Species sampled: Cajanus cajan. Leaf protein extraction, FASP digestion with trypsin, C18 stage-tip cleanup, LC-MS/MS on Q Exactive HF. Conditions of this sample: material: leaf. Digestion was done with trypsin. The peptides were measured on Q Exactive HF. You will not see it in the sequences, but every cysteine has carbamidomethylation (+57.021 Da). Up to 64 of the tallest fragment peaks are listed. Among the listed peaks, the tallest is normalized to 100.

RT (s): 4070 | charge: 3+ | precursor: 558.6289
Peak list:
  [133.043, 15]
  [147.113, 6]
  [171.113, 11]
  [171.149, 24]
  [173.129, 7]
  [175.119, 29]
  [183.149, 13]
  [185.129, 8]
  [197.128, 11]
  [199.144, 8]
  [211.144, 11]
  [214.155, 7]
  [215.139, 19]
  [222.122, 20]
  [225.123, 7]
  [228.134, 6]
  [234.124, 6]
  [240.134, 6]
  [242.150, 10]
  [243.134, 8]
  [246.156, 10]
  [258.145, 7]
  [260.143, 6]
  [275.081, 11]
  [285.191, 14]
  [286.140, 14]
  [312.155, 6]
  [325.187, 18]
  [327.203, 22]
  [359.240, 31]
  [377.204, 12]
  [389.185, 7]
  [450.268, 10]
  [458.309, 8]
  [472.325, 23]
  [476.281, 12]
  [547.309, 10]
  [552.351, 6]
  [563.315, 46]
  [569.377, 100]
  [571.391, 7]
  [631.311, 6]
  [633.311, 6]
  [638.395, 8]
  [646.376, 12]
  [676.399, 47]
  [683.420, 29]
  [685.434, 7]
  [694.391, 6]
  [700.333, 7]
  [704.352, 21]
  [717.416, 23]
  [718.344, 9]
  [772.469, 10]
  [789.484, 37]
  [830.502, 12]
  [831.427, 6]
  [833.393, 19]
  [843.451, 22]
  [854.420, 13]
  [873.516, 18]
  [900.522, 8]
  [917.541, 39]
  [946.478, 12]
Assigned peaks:
569.377: y5
359.240: y3
175.119: y1
683.420: y6
472.325: y4
843.451: y7
325.187: NPI internal
133.043: Imm-C(cam)
285.191: y5++
246.156: y2
718.344: b6
700.333: b6-H2O
389.185: b3
552.351: y5-NH3
631.311: b5
831.427: b7
260.143: b2
Interpretation: MKELESICNPIIAR (0.99)
Elemental formula: C71H124N20O22S2; Monoisotopic mass: 1672.8640 Da; Cleavages seen: 11 of 13; Source protein: Heat shock cognate 70 kDa protein (KK1_021817, A0A151TME6); Neutral mass: 1672.865 Da; Residues the ladder does not order: M1-K2, L4-E5
Likely interfering peptide: VVQLISSTLR, charge 2, m/z 558.34; its peaks: b2 199.144, b3 327.203, y4 476.281, y5 563.315, y6 676.399, y7 789.484, y8 917.541